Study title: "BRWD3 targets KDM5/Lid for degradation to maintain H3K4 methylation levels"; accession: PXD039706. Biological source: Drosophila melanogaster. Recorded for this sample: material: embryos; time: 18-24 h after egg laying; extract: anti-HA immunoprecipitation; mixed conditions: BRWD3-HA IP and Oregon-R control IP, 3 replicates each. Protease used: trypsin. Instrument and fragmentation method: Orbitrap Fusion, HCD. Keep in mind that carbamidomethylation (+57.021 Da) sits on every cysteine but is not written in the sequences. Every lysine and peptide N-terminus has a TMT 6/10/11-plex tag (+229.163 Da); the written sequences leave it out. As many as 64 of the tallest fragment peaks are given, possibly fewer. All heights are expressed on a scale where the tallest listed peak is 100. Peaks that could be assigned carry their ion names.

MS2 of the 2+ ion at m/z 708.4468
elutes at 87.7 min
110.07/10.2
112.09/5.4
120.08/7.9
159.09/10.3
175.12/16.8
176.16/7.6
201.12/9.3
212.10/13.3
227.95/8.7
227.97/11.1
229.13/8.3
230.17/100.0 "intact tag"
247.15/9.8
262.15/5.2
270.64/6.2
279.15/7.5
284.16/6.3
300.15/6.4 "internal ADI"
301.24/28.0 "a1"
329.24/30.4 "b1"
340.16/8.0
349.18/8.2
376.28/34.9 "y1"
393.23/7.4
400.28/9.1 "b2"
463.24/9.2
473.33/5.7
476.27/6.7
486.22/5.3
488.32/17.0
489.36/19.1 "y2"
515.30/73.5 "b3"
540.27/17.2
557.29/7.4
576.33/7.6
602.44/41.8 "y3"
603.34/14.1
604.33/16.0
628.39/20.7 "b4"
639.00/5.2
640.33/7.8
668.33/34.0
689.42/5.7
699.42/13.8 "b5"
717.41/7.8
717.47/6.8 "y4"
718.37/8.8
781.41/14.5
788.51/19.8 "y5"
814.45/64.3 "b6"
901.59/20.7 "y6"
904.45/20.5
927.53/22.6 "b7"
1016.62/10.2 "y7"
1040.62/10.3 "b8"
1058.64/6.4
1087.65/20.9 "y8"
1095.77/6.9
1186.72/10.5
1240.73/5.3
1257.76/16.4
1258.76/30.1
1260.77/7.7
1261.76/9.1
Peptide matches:
1. VADIADLLK [0.99]
PTMs: only the fixed ones
Theoretical neutral mass: 1414.8801 Da
Error: -0.8 ppm
Explained intensity: 54%
Backbone bonds with an ion: 8 of 8